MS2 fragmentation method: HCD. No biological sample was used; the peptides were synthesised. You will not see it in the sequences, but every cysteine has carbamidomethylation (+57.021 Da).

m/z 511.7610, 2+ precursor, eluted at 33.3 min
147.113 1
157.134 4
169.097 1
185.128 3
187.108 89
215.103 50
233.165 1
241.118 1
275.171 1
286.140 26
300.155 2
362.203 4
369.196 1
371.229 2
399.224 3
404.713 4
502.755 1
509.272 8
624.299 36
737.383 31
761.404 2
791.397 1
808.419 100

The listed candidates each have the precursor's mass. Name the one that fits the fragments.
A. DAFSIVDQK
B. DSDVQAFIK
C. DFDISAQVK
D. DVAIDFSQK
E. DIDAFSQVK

It is D, DVAIDFSQK.

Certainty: 99%
Interpreted peaks:
147.11 y1
275.17 y2
362.20 y3
509.27 y4
624.30 y5
737.38 y6
369.20 y6++
808.42 y7
404.71 y7++
215.10 b2
286.14 b3
399.22 b4
791.40 y7-NH3
187.11 a2
371.23 a4
502.76 prec-H2O++
157.13 int(AI-CO)
185.13 int(AI)
300.16 int(AID)